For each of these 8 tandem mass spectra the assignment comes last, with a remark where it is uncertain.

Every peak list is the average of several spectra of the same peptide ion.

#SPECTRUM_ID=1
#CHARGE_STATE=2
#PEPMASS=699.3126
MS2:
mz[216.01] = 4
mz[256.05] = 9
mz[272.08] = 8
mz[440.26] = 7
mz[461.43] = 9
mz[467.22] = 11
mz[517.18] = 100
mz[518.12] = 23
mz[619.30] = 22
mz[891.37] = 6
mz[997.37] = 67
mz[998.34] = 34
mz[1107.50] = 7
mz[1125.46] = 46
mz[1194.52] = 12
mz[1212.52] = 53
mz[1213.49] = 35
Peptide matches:
1. NASGATYDTPDSAK: probable
Fragment ions:
* 517.18 = y(5)
* 997.37 = y(9)
* 1125.46 = y(11) +GA
* 1212.52 = y(12) +S
* 1107.50 = y(11)-H2O
* 1194.52 = y(12)-H2O
* 256.05 = b(3)-NH3
* 518.12 = y(5) isotope
* 998.34 = y(9) isotope
* 1213.49 = y(12) isotope

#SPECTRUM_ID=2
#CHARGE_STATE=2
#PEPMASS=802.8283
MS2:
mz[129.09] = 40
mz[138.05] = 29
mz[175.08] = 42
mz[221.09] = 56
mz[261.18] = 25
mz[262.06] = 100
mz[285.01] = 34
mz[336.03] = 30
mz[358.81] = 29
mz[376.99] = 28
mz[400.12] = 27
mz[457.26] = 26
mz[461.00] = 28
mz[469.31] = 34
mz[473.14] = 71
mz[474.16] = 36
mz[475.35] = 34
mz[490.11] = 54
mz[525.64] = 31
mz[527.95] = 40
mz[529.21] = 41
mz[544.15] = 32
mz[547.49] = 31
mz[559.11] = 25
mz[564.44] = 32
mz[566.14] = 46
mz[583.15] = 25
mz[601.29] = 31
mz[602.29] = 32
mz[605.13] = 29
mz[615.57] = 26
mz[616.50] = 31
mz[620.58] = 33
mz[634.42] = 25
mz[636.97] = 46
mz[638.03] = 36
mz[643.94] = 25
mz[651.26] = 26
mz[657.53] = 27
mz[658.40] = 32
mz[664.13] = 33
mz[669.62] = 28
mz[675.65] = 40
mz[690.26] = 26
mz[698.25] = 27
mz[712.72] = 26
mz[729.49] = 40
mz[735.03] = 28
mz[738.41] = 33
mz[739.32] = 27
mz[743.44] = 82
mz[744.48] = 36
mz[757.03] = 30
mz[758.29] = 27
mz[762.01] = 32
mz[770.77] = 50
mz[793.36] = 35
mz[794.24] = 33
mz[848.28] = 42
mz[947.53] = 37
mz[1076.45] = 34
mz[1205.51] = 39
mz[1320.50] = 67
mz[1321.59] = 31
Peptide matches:
1. M[Oxidation]HDEEVNEDLDSR: secure
Fragment ions:
* 175.08 = y(1) +R
* 262.06 = y(2) +S
* 376.99 = y(3) +D
* 490.11 = y(4) +L
* 605.13 = y(5) +D
* 848.28 = y(7) +NE
* 947.53 = y(8) +V
* 1076.45 = y(9) +E
* 1205.51 = y(10) +E
* 1320.50 = y(11) +D
* 729.49 = y(12)(2+) +H
* 285.01 = b(2) +M[Oxidation]H
* 400.12 = b(3) +D
* 529.21 = b(4) +E
* 358.81 = y(6)-H2O(2+)
* 1321.59 = y(11) isotope

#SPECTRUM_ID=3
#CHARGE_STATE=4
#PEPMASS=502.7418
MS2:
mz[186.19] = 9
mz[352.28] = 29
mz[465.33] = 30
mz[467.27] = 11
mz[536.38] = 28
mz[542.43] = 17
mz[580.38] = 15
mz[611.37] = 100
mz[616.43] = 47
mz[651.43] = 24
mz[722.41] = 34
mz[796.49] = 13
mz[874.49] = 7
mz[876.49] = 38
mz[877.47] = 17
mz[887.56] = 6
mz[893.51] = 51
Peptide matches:
1. LDVHALNSHQPGQFEC[Carbamidomethyl]R: probable
Fragment ions:
* 611.37 = y(4)
* 796.49 = y(6) +GQ
* 893.51 = y(7) +P
* 465.33 = b(4)
* 536.38 = b(5) +A
* 722.41 = y(5)-NH3
* 876.49 = y(7)-NH3
* 877.47 = y(7)-NH3 isotope

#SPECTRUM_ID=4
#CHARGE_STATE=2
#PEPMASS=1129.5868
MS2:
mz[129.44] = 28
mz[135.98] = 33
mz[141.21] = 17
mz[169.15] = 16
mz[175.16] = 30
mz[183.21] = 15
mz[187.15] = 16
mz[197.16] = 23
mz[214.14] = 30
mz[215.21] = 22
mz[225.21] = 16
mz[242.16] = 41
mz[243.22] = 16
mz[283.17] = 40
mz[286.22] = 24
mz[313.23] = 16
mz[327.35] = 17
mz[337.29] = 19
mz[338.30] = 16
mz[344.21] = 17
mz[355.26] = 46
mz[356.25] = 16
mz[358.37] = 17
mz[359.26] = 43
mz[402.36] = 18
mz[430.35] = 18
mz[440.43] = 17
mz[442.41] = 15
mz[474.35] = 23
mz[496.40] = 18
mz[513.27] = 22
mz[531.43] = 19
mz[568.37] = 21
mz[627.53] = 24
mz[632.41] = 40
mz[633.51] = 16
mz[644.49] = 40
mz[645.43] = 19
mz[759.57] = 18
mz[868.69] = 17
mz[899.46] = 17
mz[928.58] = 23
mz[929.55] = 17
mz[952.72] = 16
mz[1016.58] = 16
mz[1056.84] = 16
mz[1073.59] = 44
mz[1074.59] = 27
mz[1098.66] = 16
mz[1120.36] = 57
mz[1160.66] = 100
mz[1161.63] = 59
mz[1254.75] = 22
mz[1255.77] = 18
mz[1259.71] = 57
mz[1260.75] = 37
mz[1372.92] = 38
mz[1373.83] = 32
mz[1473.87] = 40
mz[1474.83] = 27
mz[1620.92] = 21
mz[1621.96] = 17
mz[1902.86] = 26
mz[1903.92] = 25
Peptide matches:
1. QLLPAN[Deamidated]FTLVSGQEDAVDLAR: probable
2. Q[Deamidated]LLPANFTLVSGQEDAVDLAR: outside chance
Fragment ions (top candidate):
* 175.16 = y(1) +R
* 359.26 = y(3) +LA
* 474.35 = y(4) +D
* 644.49 = y(6) +AV
* 759.57 = y(7) +D
* 1016.58 = y(9) +QE
* 1073.59 = y(10) +G
* 1160.66 = y(11) +S
* 1259.71 = y(12) +V
* 1372.92 = y(13) +L
* 1473.87 = y(14) +T
* 1620.92 = y(15) +F
* 868.69 = y(16)(2+) +N[Deamidated]
* 952.72 = y(18)(2+) +PA
* 242.16 = b(2) +QL
* 355.26 = b(3) +L
* 1098.66 = b(10)
* 1056.84 = y(20)-H2O(2+)
* 225.21 = b(2)-NH3
* 337.29 = b(3)-H2O
* 214.14 = a(2)
* 327.35 = a(3)
* 1120.36 = p-H2O(2+)
* 356.25 = b(3) isotope
* 645.43 = y(6) isotope
* 1074.59 = y(10) isotope
* 1161.63 = y(11) isotope
* 1260.75 = y(12) isotope
* 1373.83 = y(13) isotope
* 1474.83 = y(14) isotope
* 1621.96 = y(15) isotope

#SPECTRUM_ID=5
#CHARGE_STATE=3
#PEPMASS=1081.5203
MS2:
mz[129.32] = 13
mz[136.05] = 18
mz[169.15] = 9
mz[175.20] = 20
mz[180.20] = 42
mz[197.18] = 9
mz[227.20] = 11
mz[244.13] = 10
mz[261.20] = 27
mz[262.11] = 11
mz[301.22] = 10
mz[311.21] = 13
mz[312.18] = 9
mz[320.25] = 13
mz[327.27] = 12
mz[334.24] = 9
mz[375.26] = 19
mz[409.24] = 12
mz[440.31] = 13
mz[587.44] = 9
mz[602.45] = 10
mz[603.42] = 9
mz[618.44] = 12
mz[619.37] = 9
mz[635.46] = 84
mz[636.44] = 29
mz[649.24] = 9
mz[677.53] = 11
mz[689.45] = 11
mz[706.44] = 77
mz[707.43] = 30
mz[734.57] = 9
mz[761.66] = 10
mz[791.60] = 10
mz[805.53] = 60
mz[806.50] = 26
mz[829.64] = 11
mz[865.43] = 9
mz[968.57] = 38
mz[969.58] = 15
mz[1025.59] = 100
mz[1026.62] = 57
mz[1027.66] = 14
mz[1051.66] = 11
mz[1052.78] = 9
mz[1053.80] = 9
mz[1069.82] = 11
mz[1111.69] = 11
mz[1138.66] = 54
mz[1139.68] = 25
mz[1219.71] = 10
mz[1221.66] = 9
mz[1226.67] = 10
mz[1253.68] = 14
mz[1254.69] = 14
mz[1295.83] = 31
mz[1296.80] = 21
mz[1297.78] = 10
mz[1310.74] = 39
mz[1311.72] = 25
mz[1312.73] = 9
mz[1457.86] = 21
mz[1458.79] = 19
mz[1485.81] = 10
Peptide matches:
1. LM[Oxidation]NPIDTHLSTFVNGEFGDLGYVAPEYAR: secure
Fragment ions:
* 175.20 = y(1) +R
* 409.24 = y(3) +YA
* 635.46 = y(5) +PE
* 706.44 = y(6) +A
* 805.53 = y(7) +V
* 968.57 = y(8) +Y
* 1025.59 = y(9) +G
* 1253.68 = y(11) +DL
* 1310.74 = y(12) +G
* 261.20 = b(2) +LM[Oxidation]
* 375.26 = b(3) +N
* 1051.66 = b(9)
* 1485.81 = b(13)
* 1219.71 = b(22)(2+)
* 689.45 = y(6)-NH3
* 791.60 = b(14)-H2O(2+)
* 1295.83 = b(24)-H2O(2+)
* 1138.66 = y(10) or b(10)
* 1221.66 = y(22)(2+) or b(11)-H2O
* 1457.86 = y(13) or a(13)
* 136.05 = imm Y
* 636.44 = y(5) isotope
* 707.43 = y(6) isotope
* 806.50 = y(7) isotope
* 969.58 = y(8) isotope
* 1026.62 = y(9) isotope
* 1254.69 = y(11) isotope
* 1311.72 = y(12) isotope

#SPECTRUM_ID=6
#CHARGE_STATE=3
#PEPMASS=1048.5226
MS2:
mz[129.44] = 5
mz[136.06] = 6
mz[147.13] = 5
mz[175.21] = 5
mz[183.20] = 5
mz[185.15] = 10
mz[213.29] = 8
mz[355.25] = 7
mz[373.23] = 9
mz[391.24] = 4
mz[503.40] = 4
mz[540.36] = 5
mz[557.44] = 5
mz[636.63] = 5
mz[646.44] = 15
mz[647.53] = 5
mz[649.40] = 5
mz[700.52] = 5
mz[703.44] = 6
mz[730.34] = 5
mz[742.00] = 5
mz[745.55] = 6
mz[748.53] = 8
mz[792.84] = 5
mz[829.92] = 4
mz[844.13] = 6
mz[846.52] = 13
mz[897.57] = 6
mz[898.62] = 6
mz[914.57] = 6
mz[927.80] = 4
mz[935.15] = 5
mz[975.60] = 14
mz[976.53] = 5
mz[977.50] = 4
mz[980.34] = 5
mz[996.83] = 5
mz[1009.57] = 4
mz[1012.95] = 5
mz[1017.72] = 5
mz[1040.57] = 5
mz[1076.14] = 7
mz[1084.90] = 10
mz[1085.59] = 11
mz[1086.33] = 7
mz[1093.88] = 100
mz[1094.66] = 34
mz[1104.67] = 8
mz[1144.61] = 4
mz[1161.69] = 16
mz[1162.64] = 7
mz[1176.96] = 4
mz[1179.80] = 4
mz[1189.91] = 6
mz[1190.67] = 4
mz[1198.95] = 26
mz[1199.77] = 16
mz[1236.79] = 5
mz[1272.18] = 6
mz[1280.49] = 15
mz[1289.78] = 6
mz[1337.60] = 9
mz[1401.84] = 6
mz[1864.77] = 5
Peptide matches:
1. LVEENYPLPPKPDSFQQGEETVTEIQR: secure
Fragment ions:
* 175.21 = y(1) +R
* 646.44 = y(5)
* 745.55 = y(6) +V
* 373.23 = y(6)(2+)
* 846.52 = y(7) +T
* 975.60 = y(8) +E
* 1104.67 = y(9) +E
* 1161.69 = y(10) +G
* 1289.78 = y(11) +Q
* 996.83 = y(17)(2+)
* 1093.88 = y(19)(2+) +PP
* 1198.95 = y(21)(2+) +PL
* 1280.49 = y(22)(2+) +Y
* 1337.60 = y(23)(2+) +N
* 1401.84 = y(24)(2+) +E
* 213.29 = b(2) +LV
* 748.53 = b(6)
* 1144.61 = y(10)-NH3
* 1076.14 = b(19)-H2O(2+)
* 185.15 = a(2)
* 557.44 = a(5)
* 1084.90 = y(19)-H2O(2+) or b(19)(2+)
* 136.06 = imm Y
* 647.53 = y(5) isotope
* 976.53 = y(8) isotope
* 1162.64 = y(10) isotope

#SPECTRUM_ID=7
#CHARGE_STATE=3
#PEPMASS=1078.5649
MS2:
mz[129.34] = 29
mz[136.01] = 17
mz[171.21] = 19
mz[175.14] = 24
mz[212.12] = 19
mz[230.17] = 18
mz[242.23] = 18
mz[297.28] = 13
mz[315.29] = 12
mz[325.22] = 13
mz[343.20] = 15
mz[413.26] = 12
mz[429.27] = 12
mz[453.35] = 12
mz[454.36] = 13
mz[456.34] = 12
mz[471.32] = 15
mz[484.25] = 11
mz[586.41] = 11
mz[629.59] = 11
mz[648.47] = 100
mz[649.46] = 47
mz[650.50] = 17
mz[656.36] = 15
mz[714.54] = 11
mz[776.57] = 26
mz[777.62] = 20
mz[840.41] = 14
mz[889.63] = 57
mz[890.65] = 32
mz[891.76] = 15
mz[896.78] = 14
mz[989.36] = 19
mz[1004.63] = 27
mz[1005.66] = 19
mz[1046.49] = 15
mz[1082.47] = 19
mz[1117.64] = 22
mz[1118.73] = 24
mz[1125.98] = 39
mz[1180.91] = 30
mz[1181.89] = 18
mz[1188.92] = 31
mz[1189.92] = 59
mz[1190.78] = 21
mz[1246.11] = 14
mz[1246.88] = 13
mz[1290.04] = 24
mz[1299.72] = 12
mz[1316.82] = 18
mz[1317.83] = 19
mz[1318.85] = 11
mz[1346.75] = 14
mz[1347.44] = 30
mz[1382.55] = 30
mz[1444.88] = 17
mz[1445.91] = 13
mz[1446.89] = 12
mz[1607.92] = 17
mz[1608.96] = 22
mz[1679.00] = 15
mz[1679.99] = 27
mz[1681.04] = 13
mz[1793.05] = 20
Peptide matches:
1. LGATQANSIQSADAILAYQ[Deamidated]QALDLKPNYVR: uncertain
2. LGATQANSIQSADAILAYQQ[Deamidated]ALDLKPNYVR: uncertain
Fragment ions (top candidate):
* 175.14 = y(1) +R
* 648.47 = y(5)
* 776.57 = y(6) +K
* 889.63 = y(7) +L
* 1004.63 = y(8) +D
* 1117.64 = y(9) +L
* 1188.92 = y(10) +A
* 1316.82 = y(11) +Q
* 1445.91 = y(12) +Q[Deamidated]
* 1608.96 = y(13) +Y
* 1679.99 = y(14) +A
* 1793.05 = y(15) +L
* 989.36 = y(17)(2+) +AI
* 1046.49 = y(18)(2+) +D
* 1082.47 = y(19)(2+) +A
* 1125.98 = y(20)(2+) +S
* 1189.92 = y(21)(2+) +Q
* 1246.11 = y(22)(2+) +I
* 1290.04 = y(23)(2+) +S
* 1346.75 = y(24)(2+) +N
* 1382.55 = y(25)(2+) +A
* 171.21 = b(2) +LG
* 242.23 = b(3) +A
* 343.20 = b(4) +T
* 471.32 = b(5) +Q
* 656.36 = b(7) +AN
* 629.59 = b(13)(2+)
* 1299.72 = y(11)-NH3
* 1180.91 = y(21)-H2O(2+)
* 453.35 = b(5)-H2O
* 454.36 = b(5)-NH3
* 1607.92 = b(17)-H2O
* 315.29 = a(4)
* 649.46 = y(5) isotope
* 890.65 = y(7) isotope
* 1005.66 = y(8) isotope
* 1317.83 = y(11) isotope
* 1446.89 = y(12) isotope
* 1681.04 = y(14) isotope

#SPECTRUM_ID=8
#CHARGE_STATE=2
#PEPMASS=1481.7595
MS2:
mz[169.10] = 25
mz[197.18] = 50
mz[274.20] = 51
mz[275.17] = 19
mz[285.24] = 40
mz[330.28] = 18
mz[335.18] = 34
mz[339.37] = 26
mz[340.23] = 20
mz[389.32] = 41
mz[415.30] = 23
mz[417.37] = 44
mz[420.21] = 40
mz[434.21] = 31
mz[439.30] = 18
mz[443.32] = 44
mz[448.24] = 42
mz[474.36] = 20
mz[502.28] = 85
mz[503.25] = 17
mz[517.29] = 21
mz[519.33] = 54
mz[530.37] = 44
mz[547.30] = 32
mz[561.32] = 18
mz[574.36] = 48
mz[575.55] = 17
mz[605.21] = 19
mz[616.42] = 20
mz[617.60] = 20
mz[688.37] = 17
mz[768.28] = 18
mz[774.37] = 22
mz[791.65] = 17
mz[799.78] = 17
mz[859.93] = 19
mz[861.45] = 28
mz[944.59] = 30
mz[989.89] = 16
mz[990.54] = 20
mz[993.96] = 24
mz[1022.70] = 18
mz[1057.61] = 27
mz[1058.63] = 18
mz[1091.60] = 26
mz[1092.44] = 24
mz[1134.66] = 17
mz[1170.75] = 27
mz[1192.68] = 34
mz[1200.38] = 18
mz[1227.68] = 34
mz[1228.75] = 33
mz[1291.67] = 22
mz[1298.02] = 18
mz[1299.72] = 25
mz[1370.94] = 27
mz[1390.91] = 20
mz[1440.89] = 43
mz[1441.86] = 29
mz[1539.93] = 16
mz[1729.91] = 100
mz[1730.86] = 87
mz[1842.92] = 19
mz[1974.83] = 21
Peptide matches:
1. LGNYVPVFVMLPLEVVTTENDLEDAGK: secure
Fragment ions:
* 519.33 = y(5)
* 861.45 = y(8) +NDL
* 990.54 = y(9) +E
* 1091.60 = y(10) +T
* 1192.68 = y(11) +T
* 1291.67 = y(12) +V
* 1390.91 = y(13) +V
* 1729.91 = y(16) +PLE
* 1842.92 = y(17) +L
* 285.24 = b(3) +LGN
* 448.24 = b(4) +Y
* 547.30 = b(5) +V
* 502.28 = y(5)-NH3
* 530.37 = b(5)-NH3
* 616.42 = a(6)
* 503.25 = y(5)-NH3 isotope
* 1730.86 = y(16) isotope

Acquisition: organism=Zea mays. The method of fragmentation was HCD. Low-resolution MS/MS; allow 0.5 m/z on fragment masses.